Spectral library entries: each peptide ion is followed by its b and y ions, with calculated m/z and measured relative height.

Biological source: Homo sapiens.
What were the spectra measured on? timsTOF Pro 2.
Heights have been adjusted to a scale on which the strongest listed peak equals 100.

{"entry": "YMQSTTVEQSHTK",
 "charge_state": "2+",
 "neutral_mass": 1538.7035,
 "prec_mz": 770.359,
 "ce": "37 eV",
 "mzs": [248.160, 295.111, 385.219, 423.170, 472.251, 510.202, 600.310, 611.249, 712.297, 729.353, 811.365, 828.421, 929.469, 940.408, 1030.516, 1117.548, 1245.607, 1376.647, 1393.605],
 "intensities": [32, 28, 24, 56, 16, 55, 45, 15, 17, 62, 44, 45, 81, 37, 43, 8, 100, 7, 31],
 "label": ["y_2", "b_2", "y_3", "b_3", "y_4", "b_4", "y_5", "b_5", "b_6", "y_6", "b_7", "y_7", "y_8", "b_8", "y_9", "y_10", "y_11", "y_12", "b_12"]}

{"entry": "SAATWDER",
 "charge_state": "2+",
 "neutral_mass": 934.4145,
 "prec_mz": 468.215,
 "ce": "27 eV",
 "mzs": [230.114, 304.162, 331.161, 419.188, 517.241, 605.268, 632.267, 706.315, 777.353, 848.390],
 "intensities": [8, 23, 8, 15, 6, 41, 2, 90, 100, 9],
 "label": ["b_3", "y_2", "b_4", "y_3", "b_5", "y_4", "b_6", "y_5", "y_6", "y_7"]}

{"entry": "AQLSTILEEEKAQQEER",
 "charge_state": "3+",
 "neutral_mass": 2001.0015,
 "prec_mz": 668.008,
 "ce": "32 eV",
 "mzs": [304.162, 313.187, 400.219, 444.730, 509.252, 561.263, 573.773, 614.351, 621.832, 638.294, 657.351, 689.321, 694.836, 751.378, 760.358, 801.902, 845.418, 888.453, 901.960, 1017.496, 1146.539, 1275.581, 1388.665],
 "intensities": [18, 44, 13, 16, 15, 14, 13, 10, 12, 15, 25, 5, 23, 8, 14, 12, 100, 13, 70, 20, 12, 7, 9],
 "label": ["y_2", "b_3", "b_4", "y_7^2", "y_8^2", "y_4", "y_9^2", "b_6", "b_11^2", "y_10^2", "b_12^2", "y_5", "y_11^2", "y_12^2", "y_6", "y_13^2", "y_14^2", "y_7", "y_15^2", "y_8", "y_9", "y_10", "y_11"]}

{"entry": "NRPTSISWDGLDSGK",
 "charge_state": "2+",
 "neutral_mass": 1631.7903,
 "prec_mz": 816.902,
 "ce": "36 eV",
 "mzs": [271.151, 291.166, 406.193, 469.252, 519.277, 556.284, 576.299, 669.368, 691.326, 756.400, 877.405, 942.479, 964.437, 1057.506, 1114.528, 1164.553, 1227.612, 1342.639, 1362.654, 1429.671, 1486.692],
 "intensities": [27, 42, 62, 28, 6, 13, 100, 76, 38, 53, 34, 33, 42, 38, 19, 22, 6, 27, 44, 22, 6],
 "label": ["b_2", "y_3", "y_4", "b_4", "y_5", "b_5", "y_6", "b_6", "y_7", "b_7", "y_8", "b_8", "y_9", "b_9", "b_10", "y_11", "b_11", "b_12", "y_13", "b_13", "b_14"]}

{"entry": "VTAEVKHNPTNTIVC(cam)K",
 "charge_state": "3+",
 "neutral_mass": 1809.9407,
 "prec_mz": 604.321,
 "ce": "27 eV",
 "mzs": [418.221, 440.238, 488.764, 523.769, 596.309, 620.344, 805.920, 832.925, 835.434, 856.443, 976.521],
 "intensities": [38, 19, 37, 26, 32, 100, 13, 23, 26, 3, 20],
 "label": ["y_7^2", "b_8^2", "b_9^2", "y_9^2", "b_11^2", "y_5", "y_14^2", "b_15^2", "y_7", "y_15^2", "b_9"]}

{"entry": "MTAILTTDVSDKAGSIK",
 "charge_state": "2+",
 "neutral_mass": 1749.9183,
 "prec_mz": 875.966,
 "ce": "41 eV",
 "mzs": [233.095, 304.133, 404.250, 417.217, 475.287, 530.301, 603.382, 631.348, 805.441, 847.423, 904.510, 946.491, 1019.537, 1120.584, 1148.550, 1221.632, 1334.716, 1347.682, 1404.704],
 "intensities": [92, 96, 49, 100, 89, 73, 96, 76, 34, 48, 57, 53, 64, 63, 27, 27, 31, 73, 28],
 "label": ["b_2", "b_3", "y_4", "b_4", "y_5", "b_5", "y_6", "b_6", "y_8", "b_8", "y_9", "b_9", "y_10", "y_11", "b_11", "y_12", "y_13", "b_13", "b_14"]}

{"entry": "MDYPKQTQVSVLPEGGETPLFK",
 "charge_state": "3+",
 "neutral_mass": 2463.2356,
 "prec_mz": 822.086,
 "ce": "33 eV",
 "mzs": [294.181, 407.265, 410.138, 496.729, 504.318, 507.191, 537.777, 546.263, 589.779, 594.319, 605.366, 639.313, 643.853, 687.369, 695.855, 734.408, 744.382, 763.344, 791.430, 808.903, 837.414, 848.451, 851.457, 864.392, 865.925, 930.446, 977.494, 979.533, 980.970, 992.451, 1028.060, 1029.496, 1074.547, 1091.519, 1109.591, 1159.572, 1167.105, 1178.551, 1187.631, 1277.620, 1286.699, 1373.731, 1390.703],
 "intensities": [6, 11, 10, 7, 6, 8, 49, 17, 21, 14, 8, 15, 6, 7, 41, 1, 7, 5, 9, 14, 8, 20, 6, 3, 6, 4, 13, 5, 7, 6, 3, 6, 100, 4, 11, 7, 5, 5, 7, 5, 5, 1, 10],
 "label": ["y_2", "y_3", "b_3", "b_8^2", "y_4", "b_4", "y_10^2", "b_9^2", "b_10^2", "y_11^2", "y_5", "b_11^2", "y_12^2", "y_13^2", "b_12^2", "y_6", "b_13^2", "b_6", "y_7", "b_14^2", "b_15^2", "y_8", "y_16^2", "b_7", "b_16^2", "b_17^2", "y_9", "y_18^2", "b_18^2", "b_8", "y_19^2", "b_19^2", "y_10", "b_9", "y_20^2", "b_21^2", "y_21^2", "b_10", "y_11", "b_11", "y_12", "y_13", "b_12"]}

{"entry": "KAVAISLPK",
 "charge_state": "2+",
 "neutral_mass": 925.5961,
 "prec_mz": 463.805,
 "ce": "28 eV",
 "mzs": [244.166, 299.208, 357.250, 370.245, 444.282, 483.329, 557.366, 570.361, 628.403, 683.445, 727.471, 780.498, 798.508],
 "intensities": [49, 34, 34, 29, 23, 23, 29, 64, 100, 38, 60, 27, 100],
 "label": ["y_2", "b_3", "y_3", "b_4", "y_4", "b_5", "y_5", "b_6", "y_6", "b_7", "y_7", "b_8", "y_8"]}

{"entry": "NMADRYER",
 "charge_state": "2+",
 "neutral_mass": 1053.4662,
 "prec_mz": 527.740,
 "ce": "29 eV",
 "mzs": [246.091, 317.128, 467.225, 588.256, 738.353, 751.319, 809.390, 880.362, 940.431],
 "intensities": [57, 100, 79, 80, 54, 94, 11, 70, 41],
 "label": ["b_2", "b_3", "y_3", "b_5", "y_5", "b_6", "y_6", "b_7", "y_7"]}

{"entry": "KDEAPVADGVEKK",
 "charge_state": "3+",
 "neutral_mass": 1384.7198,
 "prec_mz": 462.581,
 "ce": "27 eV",
 "mzs": [275.208, 373.172, 404.250, 444.209, 503.319, 507.285, 541.262, 560.340, 629.320, 640.330, 675.367, 746.404, 845.473, 883.416, 942.525],
 "intensities": [10, 48, 43, 60, 100, 69, 34, 53, 52, 37, 26, 60, 30, 36, 11],
 "label": ["y_2", "b_3", "y_3", "b_4", "y_4", "y_10^2", "b_5", "y_5", "y_12^2", "b_6", "y_6", "y_7", "y_8", "b_9", "y_9"]}

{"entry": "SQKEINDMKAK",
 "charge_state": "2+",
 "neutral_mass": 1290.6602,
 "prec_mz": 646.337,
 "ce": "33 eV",
 "mzs": [344.193, 477.285, 586.320, 592.312, 706.355, 815.389, 819.439, 946.430, 948.482, 1074.525, 1076.577, 1145.562],
 "intensities": [81, 66, 27, 61, 39, 100, 48, 10, 47, 55, 21, 74],
 "label": ["b_3", "y_4", "b_5", "y_5", "y_6", "b_7", "y_7", "b_8", "y_8", "b_9", "y_9", "b_10"]}

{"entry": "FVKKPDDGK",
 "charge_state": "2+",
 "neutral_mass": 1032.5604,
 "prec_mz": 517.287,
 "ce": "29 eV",
 "mzs": [319.161, 375.239, 503.334, 531.241, 659.336, 715.414, 787.431, 830.441, 886.499, 887.462],
 "intensities": [56, 15, 45, 89, 35, 20, 100, 44, 13, 35],
 "label": ["y_3", "b_3", "b_4", "y_5", "y_6", "b_6", "y_7", "b_7", "y_8", "b_8"]}

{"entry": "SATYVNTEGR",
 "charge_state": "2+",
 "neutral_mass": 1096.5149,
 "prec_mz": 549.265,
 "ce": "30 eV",
 "mzs": [232.140, 260.124, 361.183, 423.187, 462.231, 522.256, 576.274, 636.299, 675.342, 737.346, 838.405, 866.389, 939.453, 1010.490],
 "intensities": [5, 8, 4, 6, 10, 5, 100, 1, 85, 1, 39, 3, 18, 4],
 "label": ["y_2", "b_3", "y_3", "b_4", "y_4", "b_5", "y_5", "b_6", "y_6", "b_7", "y_7", "b_8", "y_8", "y_9"]}